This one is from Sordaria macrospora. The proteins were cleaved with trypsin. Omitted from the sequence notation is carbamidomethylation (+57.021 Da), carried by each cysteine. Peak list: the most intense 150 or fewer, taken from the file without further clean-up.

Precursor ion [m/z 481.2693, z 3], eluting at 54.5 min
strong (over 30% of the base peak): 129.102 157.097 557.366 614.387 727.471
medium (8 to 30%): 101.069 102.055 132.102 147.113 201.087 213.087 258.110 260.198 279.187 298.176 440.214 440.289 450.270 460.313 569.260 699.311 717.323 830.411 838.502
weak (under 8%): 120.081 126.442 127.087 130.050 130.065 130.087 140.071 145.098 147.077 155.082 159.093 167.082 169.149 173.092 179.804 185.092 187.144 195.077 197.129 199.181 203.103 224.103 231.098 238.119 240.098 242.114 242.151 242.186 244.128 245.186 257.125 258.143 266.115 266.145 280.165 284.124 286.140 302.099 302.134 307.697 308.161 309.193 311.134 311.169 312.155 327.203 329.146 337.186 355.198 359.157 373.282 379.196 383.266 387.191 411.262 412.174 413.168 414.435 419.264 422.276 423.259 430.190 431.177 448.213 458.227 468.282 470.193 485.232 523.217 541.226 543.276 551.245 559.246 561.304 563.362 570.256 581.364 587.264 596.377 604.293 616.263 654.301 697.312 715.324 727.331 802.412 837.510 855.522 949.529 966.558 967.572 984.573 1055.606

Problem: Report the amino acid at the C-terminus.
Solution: Lysine, symbol K.

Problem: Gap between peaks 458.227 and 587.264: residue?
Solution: The step is 129.037; glutamate (E) has residue mass 129.043 and matches it.

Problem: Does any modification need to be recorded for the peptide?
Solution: The answer is no.

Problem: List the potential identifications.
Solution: GVETAEQLGPSLLK [99%]

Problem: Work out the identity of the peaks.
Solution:
- 147.113: y1
- 260.198: y2
- 373.282: y3
- 187.144: y3++
- 460.313: y4
- 557.366: y5
- 279.187: y5++
- 614.387: y6
- 307.697: y6++
- 727.471: y7
- 855.522: y8
- 984.573: y9
- 1055.606: y10
- 157.097: b2
- 286.140: b3
- 387.191: b4
- 458.227: b5
- 587.264: b6
- 715.324: b7
- 130.087: y1-NH3
- 242.186: y2-H2O
- 596.377: y6-H2O
- 838.502: y8-NH3
- 419.264: y8-H2O++
- 966.558: y9-H2O
- 440.214: b5-H2O
- 569.260: b6-H2O
- 697.312: b7-H2O
- 129.102: a2
- 258.143: a3
- 127.087: internal GP-CO
- 145.098: internal TA-CO
- 155.082: internal GP
- 167.082: internal PS-H2O
- 173.092: internal TA
- 185.092: internal PS
- 201.087: internal AE
- 203.103: internal ET-CO
- 213.087: internal ET-H2O
- 224.103: internal GPS-H2O
- 231.098: internal ET
- 240.098: internal EQ-H2O
- 242.114: internal GPS
- 242.151: internal QL
- 258.110: internal EQ
- 280.165: internal PSL-H2O
- 284.124: internal ETA-H2O
- 298.176: internal PSL
- 302.134: internal ETA
- 311.134: internal AEQ-H2O
- 329.146: internal AEQ
- 355.198: internal LGPS
- 411.262: internal PSLL
- 430.190: internal TAEQ
- 431.177: internal ETAE
- 102.055: immonium E